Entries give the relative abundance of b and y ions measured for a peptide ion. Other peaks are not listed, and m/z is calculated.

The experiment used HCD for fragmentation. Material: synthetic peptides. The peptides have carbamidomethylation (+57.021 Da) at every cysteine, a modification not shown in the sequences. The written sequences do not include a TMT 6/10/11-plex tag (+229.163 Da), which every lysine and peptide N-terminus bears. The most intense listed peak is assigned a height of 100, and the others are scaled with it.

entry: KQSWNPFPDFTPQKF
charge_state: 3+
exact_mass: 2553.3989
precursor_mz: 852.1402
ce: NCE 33
m_z: [358.247, 374.731, 401.763, 494.803, 523.344, 551.824, 587.428, 600.351, 604.829, 673.885, 678.363, 715.487, 726.890, 748.456, 779.925, 802.519, 849.503, 853.459, 903.983, 988.598, 996.572, 1102.641, 1111.599, 1208.651, 1346.762, 1355.720, 1452.772]
RelativeIntensity: [2, 5, 5, 9, 7, 100, 4, 26, 5, 36, 1, 1, 1, 41, 7, 2, 6, 2, 2, 2, 6, 11, 3, 23, 2, 1, 2]
annotation: ["b2^2", "y4^2", "b3^2", "b4^2", "y2", "b5^2", "b1", "b6^2", "y8^2", "b7^2", "y9^2", "b2", "y10^2", "y4", "b9^2", "b3", "y5", "b10^2", "b11^2", "b4", "y6", "b5", "y7", "y8", "b7", "y9", "y10"]